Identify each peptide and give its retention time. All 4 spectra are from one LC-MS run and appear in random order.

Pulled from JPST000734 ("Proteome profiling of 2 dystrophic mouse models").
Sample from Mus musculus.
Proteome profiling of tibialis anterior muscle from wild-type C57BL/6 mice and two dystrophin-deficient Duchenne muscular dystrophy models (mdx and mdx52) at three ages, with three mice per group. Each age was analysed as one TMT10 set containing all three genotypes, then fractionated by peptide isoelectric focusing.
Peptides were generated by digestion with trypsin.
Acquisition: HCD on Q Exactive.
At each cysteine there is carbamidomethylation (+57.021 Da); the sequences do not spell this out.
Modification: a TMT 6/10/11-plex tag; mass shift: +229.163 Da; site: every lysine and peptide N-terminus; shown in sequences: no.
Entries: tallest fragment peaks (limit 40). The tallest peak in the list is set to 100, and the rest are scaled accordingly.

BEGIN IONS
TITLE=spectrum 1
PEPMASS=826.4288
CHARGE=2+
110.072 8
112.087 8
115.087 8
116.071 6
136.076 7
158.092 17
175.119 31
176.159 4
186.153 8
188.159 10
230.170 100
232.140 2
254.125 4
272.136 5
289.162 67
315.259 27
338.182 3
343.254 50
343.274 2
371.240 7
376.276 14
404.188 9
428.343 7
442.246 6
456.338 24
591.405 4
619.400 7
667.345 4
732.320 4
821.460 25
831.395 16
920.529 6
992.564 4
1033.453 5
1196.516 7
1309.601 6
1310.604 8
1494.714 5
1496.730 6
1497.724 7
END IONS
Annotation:
ion	m/z
tag ion	230.170
y3	289.162
b1	343.254
y1	175.119
a1	315.259
b5	821.460
b2	456.338
y1-NH3	158.092
y8	831.395
y4	404.188
y12 isotope	1310.604
imm R-NH3	112.087
a2	428.343
b3	619.400
imm Y	136.076
y11	1196.516
b6	920.529
y12	1309.601
y10	1033.453
y3-NH3	272.136
y7	732.320
a3	591.405
y2	232.140
First choice: LIYSDVAQEDGGR, probability 99%
RT: 44.2 min

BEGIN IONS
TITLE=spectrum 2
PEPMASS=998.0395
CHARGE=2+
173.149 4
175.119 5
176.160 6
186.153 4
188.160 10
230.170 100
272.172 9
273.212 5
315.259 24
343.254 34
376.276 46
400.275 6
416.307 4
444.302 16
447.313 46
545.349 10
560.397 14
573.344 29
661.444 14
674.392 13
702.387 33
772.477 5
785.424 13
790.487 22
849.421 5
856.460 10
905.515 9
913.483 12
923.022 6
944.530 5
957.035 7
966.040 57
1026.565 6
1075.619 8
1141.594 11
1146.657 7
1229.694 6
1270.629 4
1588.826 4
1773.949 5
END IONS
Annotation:
ion	m/z
tag ion	230.170
precursor-CH4SO^2+	966.040
y2	447.313
y1	376.276
b1	343.254
b4	702.387
b3	573.344
a1	315.259
y5	790.487
b2	444.302
y3	560.397
y4	661.444
b5-CH4SO	785.424
a4	674.392
b7-CH4SO	913.483
b9-CH4SO	1141.594
a3	545.349
b6-CH4SO	856.460
y6	905.515
y8	1075.619
y9	1146.657
b8-CH4SO	1026.565
y10-CH4SO	1229.694
y5-H2O	772.477
b5	849.421
y13-CH4SO	1588.826
b10-CH4SO	1270.629
a2	416.307
First choice: LTEEM(ox)AGLDETIAK, probability 99%
RT: 48.7 min

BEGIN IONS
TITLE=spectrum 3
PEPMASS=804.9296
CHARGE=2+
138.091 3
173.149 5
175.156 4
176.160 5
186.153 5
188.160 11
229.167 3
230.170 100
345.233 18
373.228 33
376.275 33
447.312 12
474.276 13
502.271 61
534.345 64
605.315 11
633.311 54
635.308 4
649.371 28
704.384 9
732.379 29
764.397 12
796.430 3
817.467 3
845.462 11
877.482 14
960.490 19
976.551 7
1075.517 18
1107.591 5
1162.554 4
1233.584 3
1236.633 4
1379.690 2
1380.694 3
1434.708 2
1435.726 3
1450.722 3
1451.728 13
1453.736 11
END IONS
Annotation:
ion	m/z
tag ion	230.170
y3	534.345
b2	502.271
b3	633.311
b1	373.228
y1	376.275
b4	732.379
y4	649.371
b6	960.490
b7	1075.517
a1	345.233
y6	877.482
a2	474.276
y5	764.397
y2	447.312
a3	605.315
b5	845.462
a4	704.384
y7	976.551
y8	1107.591
b8	1162.554
y9	1236.633
b9	1233.584
a5	817.467
First choice: E(me)EMVLDDSAK, probability 90%
RT: 46.7 min

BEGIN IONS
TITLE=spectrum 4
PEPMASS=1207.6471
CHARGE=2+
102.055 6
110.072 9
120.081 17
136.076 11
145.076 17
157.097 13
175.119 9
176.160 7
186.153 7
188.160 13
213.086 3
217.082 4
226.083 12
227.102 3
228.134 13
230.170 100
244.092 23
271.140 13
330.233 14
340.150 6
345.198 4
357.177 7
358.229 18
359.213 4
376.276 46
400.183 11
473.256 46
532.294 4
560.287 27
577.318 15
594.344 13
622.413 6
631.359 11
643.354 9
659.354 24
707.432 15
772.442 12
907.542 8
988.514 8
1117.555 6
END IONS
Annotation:
ion	m/z
tag ion	230.170
y1	376.276
b2	473.256
b3	560.287
b4	659.354
b1	358.229
y2-NH3	577.318
y3	707.432
a1	330.233
y2	594.344
int IN	228.134
b5	772.442
imm Y	136.076
a4	631.359
b7	988.514
y5	907.542
int EIN	357.177
imm E	102.055
b8	1117.555
int TD	217.082
a3	532.294
First choice: QDSVITDEINYSLIW(diox)K, probability 90%
RT: 58.8 min